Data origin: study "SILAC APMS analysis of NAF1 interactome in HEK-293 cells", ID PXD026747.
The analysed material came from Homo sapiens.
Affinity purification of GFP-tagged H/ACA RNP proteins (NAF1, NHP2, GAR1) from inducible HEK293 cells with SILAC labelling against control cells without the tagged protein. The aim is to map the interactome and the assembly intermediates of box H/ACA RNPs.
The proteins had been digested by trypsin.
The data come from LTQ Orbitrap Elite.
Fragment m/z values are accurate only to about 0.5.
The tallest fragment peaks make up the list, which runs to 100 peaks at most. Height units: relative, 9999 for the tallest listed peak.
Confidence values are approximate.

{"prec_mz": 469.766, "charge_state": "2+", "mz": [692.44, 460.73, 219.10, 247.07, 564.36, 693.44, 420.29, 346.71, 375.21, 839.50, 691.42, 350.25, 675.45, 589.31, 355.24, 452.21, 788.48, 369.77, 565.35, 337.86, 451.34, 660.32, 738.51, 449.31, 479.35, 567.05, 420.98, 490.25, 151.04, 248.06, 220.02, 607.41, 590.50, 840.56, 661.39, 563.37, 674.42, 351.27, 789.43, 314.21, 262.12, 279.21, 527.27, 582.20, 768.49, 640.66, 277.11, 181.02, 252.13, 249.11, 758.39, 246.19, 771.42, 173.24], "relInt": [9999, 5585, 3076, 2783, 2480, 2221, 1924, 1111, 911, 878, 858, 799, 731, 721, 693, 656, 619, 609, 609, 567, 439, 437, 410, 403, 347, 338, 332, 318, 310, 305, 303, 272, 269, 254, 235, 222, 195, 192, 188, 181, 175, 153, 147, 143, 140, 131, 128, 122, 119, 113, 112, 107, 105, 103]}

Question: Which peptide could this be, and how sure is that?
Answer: VFQDVAQK(+4)
ID confidence: 0.99
Competing matches: n/a

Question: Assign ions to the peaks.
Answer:
151.04 → y1
219.10 → a2
247.07 → b2
279.21 → y2
346.71 → y6 2+
350.25 → y3
351.27 → y3 M+1
375.21 → b3
420.29 → y7 2+
449.31 → y4
460.73 → precursor-H2O 2+
490.25 → b4
564.36 → y5
565.35 → y5 M+1
589.31 → b5
590.50 → b5 M+1
660.32 → b6
661.39 → b6 M+1
675.45 → y6-NH3
692.44 → y6
693.44 → y6 M+1
788.48 → b7
789.43 → b7 M+1
839.50 → y7
840.56 → y7 M+1

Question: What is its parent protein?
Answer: Arf-GAP with GTPase, ANK repeat and PH domain-containing protein 1 (AGAP1, Q9UPQ3), residues 221 to 228; number of other genes with the same peptide: 1.